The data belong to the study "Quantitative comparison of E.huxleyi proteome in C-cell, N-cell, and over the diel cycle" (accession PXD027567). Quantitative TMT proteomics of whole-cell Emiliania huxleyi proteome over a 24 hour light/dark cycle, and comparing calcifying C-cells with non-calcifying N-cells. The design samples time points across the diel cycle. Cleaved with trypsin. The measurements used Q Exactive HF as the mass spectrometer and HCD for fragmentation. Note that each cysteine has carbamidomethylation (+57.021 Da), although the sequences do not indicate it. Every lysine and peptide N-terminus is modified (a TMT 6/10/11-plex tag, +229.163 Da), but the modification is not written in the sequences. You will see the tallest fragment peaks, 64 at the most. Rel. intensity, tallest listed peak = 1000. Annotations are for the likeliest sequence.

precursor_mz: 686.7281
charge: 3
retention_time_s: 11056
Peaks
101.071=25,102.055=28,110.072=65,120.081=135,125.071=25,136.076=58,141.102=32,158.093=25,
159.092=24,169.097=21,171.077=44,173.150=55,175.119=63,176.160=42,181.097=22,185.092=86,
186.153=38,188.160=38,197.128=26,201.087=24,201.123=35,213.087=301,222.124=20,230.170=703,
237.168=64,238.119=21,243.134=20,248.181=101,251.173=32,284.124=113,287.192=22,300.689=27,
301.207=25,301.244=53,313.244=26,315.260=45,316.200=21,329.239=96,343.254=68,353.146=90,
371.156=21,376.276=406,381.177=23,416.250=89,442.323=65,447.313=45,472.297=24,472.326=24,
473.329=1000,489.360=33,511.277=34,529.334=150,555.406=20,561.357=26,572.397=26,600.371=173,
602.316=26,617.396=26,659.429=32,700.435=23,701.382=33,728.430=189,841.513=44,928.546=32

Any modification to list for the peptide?
No, nothing to report.

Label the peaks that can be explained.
[(376.276, "y(1)+"), (473.329, "y(2)+"), (237.168, "y(2)++"), (572.397, "y(3)+"), (659.429, "y(4)+"), (416.250, "b(1)+"), (529.334, "b(2)+"), (600.371, "b(3)+"), (728.430, "b(4)+"), (841.513, "b(5)+"), (928.546, "b(6)+"), (700.435, "a(4)+"), (185.092, "int. PD-CO"), (197.128, "int. VP"), (201.123, "int. LS"), (213.087, "int. PD"), (284.124, "int. PDA"), (371.156, "int. PDAS"), (101.071, "immonium Q"), (159.092, "immonium W"), (230.170, "tag ion")]

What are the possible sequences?
1. WLAQLSSTPDASVPK | confident

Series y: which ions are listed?
y1, y2, y3 and y4.

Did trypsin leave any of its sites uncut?
Missed cleavages: none.

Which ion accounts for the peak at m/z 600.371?
Assignment for m/z 600.371: b(3)+, i.e. the first 3 residues (WLA), charge 1+.

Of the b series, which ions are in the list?
b1, b2, b3, b4, b5 and b6.